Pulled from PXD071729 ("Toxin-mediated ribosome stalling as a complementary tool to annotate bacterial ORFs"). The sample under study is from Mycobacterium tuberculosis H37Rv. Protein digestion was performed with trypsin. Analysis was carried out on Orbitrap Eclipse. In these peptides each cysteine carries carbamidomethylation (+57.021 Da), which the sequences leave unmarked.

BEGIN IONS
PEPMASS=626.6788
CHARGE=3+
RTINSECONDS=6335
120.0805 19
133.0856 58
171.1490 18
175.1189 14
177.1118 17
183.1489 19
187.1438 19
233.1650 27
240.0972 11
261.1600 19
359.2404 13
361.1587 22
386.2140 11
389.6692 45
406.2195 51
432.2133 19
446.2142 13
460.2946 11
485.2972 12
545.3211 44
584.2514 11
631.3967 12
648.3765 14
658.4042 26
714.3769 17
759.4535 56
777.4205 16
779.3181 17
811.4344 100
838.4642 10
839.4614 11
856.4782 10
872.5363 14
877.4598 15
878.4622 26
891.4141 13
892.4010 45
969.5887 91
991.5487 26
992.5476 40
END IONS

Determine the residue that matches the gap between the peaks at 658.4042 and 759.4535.
Here the gap is 101.0493, a match for threonine (T) with its residue mass of 101.0477.

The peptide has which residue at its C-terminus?
It is arginine (R).

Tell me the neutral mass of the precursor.
Multiplying (m/z − 1.00728) by 3 gives a neutral mass of 1877.015 Da.

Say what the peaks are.
* 175.1189 = y1 +R
* 359.2404 = y3 +LA
* 545.3211 = y4 +W
* 658.4042 = y5 +L
* 759.4535 = y6 +T
* 872.5363 = y7 +L
* 969.5887 = y8 +P
* 485.2972 = y8^2
* 240.0972 = b2-NH3
* 584.2514 = b5-H2O
* 361.1587 = b6-H2O^2
* 779.3181 = b7-NH3
* 389.6692 = b7-H2O^2
* 891.4141 = b8-H2O
* 892.4010 = b8-NH3
* 446.2142 = b8-H2O^2

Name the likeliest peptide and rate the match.
QQMVDHGLPLTLWLAR
Match probability: 90%

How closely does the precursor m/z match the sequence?
That is an error of +8.7 ppm, since the calculated m/z is 626.6733.

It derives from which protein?
Cyclopropane mycolic acid synthase MmaA2 (mmaA2, Q79FX6), residues 175 to 190.

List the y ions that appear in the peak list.
y1, y3, y4, y5, y6, y7 and y8.

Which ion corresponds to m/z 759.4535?
The peak at m/z 759.4535 comes from y6, that is, the last 6 residues (TLWLAR), charge 1+.